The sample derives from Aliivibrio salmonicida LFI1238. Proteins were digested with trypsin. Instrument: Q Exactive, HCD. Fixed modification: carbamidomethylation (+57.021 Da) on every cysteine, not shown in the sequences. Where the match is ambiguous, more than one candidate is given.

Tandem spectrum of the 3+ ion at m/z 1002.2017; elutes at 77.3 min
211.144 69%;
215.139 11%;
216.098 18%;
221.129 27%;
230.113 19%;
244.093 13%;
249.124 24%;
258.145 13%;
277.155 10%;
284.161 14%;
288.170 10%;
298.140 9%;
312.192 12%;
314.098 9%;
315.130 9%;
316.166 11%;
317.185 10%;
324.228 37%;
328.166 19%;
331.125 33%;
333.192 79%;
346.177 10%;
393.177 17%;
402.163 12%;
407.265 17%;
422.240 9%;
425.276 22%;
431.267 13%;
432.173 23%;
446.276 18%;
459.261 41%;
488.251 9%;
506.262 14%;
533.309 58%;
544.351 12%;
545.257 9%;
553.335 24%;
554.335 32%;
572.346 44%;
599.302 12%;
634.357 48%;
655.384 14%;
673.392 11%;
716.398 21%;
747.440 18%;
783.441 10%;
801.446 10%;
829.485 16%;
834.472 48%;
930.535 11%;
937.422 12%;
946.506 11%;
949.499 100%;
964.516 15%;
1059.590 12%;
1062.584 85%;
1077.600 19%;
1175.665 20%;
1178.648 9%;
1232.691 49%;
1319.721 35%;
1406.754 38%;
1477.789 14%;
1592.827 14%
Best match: SVPVGLGEPVFDRLDADIAHALMGINAVK - 0.60
Precursor neutral mass: 3003.583 Da
Fragment assignments: y4 (431.267), y5 (544.351), b3 (284.161), b6 (553.335), y14-17 (1406.754), b5-18 (422.240)